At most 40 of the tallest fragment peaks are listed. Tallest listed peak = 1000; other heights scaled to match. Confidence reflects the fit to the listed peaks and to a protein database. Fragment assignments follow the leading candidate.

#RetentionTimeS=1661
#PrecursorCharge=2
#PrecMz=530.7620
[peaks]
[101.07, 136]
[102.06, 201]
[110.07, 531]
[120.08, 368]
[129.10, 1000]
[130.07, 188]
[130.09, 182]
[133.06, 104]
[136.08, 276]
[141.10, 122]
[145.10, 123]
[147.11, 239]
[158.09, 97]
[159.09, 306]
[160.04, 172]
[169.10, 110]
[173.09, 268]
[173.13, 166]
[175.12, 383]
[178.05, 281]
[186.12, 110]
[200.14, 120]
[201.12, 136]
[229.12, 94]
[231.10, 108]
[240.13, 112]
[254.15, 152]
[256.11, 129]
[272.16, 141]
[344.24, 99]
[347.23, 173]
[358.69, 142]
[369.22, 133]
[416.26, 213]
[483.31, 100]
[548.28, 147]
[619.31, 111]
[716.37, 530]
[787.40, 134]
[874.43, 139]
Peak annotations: 175.12: y(1)+ | 548.28: y(6)+ | 619.31: y(7)+ | 716.37: y(8)+ | 358.69: y(8)++ | 787.40: y(9)+ | 874.43: y(10)+ | 158.09: y(1)-NH3+ | 256.11: b(2)-H2O+ | 240.13: APA internal | 159.09: immonium W
Top candidate: WSAPASSAAGR
Chance of being right: 0.99
PTMs: none | Formula: C45H69N15O15 | Calculated mass: 1059.5098 Da | Mass error: -0.3 ppm | Backbone bonds with an ion: 6 of 10 | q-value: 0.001 | Protein: Transmembrane protein 238 (TMEM238, A0A4X1UHX8) | Precursor neutral mass: 1059.509 Da | Residues the ladder does not order: S6-G10

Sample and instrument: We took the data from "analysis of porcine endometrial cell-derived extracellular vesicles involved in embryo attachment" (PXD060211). The analysed material came from Sus scrofa domesticus. Peptides were produced with trypsin as the protease. Spectra from Q Exactive.